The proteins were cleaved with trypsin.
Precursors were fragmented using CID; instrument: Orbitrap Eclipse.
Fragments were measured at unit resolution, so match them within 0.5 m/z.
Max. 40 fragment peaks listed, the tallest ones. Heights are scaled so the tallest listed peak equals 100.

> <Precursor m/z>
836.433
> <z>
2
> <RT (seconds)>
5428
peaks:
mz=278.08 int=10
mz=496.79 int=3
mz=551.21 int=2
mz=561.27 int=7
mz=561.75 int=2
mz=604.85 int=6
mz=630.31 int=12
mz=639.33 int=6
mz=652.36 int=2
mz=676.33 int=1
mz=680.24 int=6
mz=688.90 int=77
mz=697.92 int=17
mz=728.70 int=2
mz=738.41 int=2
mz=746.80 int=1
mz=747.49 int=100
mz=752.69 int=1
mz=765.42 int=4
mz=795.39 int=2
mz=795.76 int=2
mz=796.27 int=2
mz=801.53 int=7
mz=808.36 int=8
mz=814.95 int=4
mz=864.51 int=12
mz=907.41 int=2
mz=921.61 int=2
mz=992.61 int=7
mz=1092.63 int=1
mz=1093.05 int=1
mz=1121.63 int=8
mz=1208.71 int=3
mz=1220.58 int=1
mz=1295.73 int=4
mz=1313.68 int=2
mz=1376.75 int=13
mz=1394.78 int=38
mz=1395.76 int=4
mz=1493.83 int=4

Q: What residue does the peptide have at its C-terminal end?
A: C (cysteine).

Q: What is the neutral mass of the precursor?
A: Multiplying (m/z − 1.00728) by 2 gives a neutral mass of 1670.851 Da.

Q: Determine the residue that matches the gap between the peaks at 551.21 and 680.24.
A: A gap of 129.03 fits glutamate (E), residue mass 129.04.

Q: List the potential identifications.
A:
1. (tmtpro)-FAELVGAESSVVC(cam): 99%

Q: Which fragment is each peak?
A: 278.08 y2 | 551.21 y5 | 652.36 b3 | 680.24 y6 | 747.49 b4-18 | 765.42 b4 | 808.36 y8 | 864.51 b5 | 921.61 b6 | 992.61 b7 | 1121.63 b8 | 1208.71 b9 | 1295.73 b10 | 1376.75 b11-18 | 1394.78 b11 | 1395.76 b11 13C | 1493.83 b12

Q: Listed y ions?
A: y2, y5, y6 and y8.

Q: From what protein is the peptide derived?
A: Probable subtilase-type protease inhibitor (sti, A0A291Q0S2), residues 90 to 102.

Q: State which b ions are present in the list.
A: b3, b4, b5, b6, b7, b8, b9, b10, b11 and b12.